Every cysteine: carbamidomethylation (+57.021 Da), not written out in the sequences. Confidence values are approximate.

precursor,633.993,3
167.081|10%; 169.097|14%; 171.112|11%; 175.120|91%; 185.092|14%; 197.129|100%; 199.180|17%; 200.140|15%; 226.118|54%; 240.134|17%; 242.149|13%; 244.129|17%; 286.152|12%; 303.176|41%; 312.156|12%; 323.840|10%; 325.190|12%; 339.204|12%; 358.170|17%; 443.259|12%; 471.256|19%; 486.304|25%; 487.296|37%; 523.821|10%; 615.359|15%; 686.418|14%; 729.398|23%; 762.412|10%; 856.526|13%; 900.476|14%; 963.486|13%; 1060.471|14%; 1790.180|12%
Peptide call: DKNIPAGLQSM[+15.9949]NQALQR
ID confidence: 99%
Could also be: n/a
Modified residues: oxidation on M11; Formula: C78H134N26O27S; Explained intensity: 56%; Source protein: Rab-like protein 6 (Rabl6, Q5U3K5); Residues: 18-34; Protein's organism: Mus musculus; Order taken from the database: D1-K2, P5-Q9, S10-M11, A14-L15
Explained peaks: 175.120 -> y1; 303.176 -> y2; 487.296 -> y4; 615.359 -> y5; 729.398 -> y6; 963.486 -> y8; 244.129 -> b2; 358.170 -> b3; 471.256 -> b4; 286.152 -> y2-NH3; 226.118 -> b2-H2O; 443.259 -> a4; 169.097 -> PA internal; 171.112 -> GL internal; 242.149 -> LQ internal; 339.204 -> IPAG internal

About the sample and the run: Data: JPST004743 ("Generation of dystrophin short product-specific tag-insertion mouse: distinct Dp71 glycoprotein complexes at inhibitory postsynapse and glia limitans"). The sample was sourced from Mus musculus. The enzyme used for digestion was trypsin. MS2 spectra: HCD, acquired on Q Exactive.